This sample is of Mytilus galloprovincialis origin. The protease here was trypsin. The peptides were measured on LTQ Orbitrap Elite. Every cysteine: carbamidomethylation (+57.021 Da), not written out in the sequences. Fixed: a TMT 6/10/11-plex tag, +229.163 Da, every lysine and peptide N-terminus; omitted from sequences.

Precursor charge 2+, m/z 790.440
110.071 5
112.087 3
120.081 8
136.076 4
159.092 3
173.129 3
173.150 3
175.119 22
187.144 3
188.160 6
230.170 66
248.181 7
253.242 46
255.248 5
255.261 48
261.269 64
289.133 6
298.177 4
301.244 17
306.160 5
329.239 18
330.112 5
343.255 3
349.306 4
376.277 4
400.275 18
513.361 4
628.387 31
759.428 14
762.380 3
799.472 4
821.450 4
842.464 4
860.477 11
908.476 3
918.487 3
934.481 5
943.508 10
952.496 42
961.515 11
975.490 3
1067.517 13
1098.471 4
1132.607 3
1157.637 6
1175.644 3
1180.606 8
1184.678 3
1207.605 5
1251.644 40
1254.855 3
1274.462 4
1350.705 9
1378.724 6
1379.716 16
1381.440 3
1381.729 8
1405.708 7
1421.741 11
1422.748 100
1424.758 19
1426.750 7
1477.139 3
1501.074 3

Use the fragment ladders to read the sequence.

Since the precursor at m/z 790.440 has charge 2+, its neutral mass is 1578.865 Da.

We read the y series from the C-terminus, starting from water plus a proton (19.018):
y1 175.119: +156.101 = R
y2 306.160: +131.041 = M
y ion 821.450: +515.290 = a gap that this step does not resolve
y ion 952.496: +131.046 = M
y ion 1067.517: +115.021 = D
y ion 1180.606: +113.089 = L/I
y ion 1251.644: +71.038 = A
Remaining mass between the last y ion and MH+: 328.23 = V with the terminal +229.16

Here is the b series, read from the N-terminus and starting from a proton (1.007):
b1 329.239: +328.232 = V with the terminal +229.16
b2 400.275: +71.036 = A
b3 513.361: +113.086 = L/I
b4 628.387: +115.026 = D
b5 759.428: +131.041 = M
b6 860.477: +101.049 = T
b7 961.515: +101.038 = T
b9 1175.644: +214.129 = a gap consistent with L/I + T
From the final b ion to the full peptide (MH+, water subtracted): 386.22 = a gap that this step does not resolve

Between the cleavages of b 1175.644 and y 306.160, by the precursor mass: 99.08 = V

That gives VALDMTT<gap 214.129>VMR; these steps do not settle the rest. Any L could be I.

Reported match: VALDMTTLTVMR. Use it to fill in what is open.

- LT: calculated 214.132, observed 214.129
Whole peptide: calculated 1578.868 Da, measured 1578.865.

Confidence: almost certain, 99%
Labelled peaks: 112.09 imm R-NH3; 175.12 y1; 230.17 cleaved tag; 289.13 y2-NH3; 301.24 a1; 306.16 y2; 329.24 b1; 400.28 b2; 513.36 b3; 628.39 b4; 759.43 b5; 821.45 y7; 842.46 b6-H2O; 860.48 b6; 934.48 y8-H2O; 943.51 b7-H2O; 952.50 y8; 961.52 b7; 1067.52 y9; 1157.64 b9-H2O; 1175.64 b9; 1180.61 y10; 1251.64 y11